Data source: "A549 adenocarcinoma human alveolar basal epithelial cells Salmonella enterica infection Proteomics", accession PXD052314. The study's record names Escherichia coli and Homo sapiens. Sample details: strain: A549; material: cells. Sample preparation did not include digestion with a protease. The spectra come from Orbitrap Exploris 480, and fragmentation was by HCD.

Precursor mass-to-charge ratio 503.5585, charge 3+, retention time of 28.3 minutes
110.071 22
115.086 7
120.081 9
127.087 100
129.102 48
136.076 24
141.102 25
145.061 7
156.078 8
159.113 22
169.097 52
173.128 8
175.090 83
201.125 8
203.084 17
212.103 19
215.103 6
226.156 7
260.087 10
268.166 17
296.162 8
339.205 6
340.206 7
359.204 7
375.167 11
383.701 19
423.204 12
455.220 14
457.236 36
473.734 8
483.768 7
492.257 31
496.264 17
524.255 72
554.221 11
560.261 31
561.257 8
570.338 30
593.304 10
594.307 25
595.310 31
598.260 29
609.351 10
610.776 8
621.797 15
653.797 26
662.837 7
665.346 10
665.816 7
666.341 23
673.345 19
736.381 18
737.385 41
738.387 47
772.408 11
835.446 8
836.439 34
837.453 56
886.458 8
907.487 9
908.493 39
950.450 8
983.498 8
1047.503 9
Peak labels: 110.071 -> H immonium | 136.076 -> Y immonium | 175.090 -> a(2) | 203.084 -> b(2) | 212.103 -> y(3)++ | 260.087 -> int(SGD) | 359.204 -> y(3)-CH4SO | 375.167 -> int(PNY) | 423.204 -> y(3) | 492.257 -> y(8)-CH4SO++ | 496.264 -> y(4)-CH4SO | 524.255 -> y(8)++ | 560.261 -> y(4) | 609.351 -> y(5)-CH4SO | 621.797 -> y(11)-CH4SO++ | 653.797 -> y(11)++ | 673.345 -> y(5) | 772.408 -> y(6)-CH4SO | 886.458 -> y(7)-CH4SO | 950.450 -> y(7) | 1047.503 -> y(8)
Candidates:
  AMSGDPNYLHRM[+15.9949]T, almost certain, 99%
PTMs: oxidation on M12; Calculated monoisotopic mass: 1507.6548 Da; Error: -0.7 ppm; Explained intensity: 34%; Cleavages seen: 6 of 12; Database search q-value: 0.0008; Order not shown by the fragments: A1-M2, S3-D5, N7-Y8, R11-T13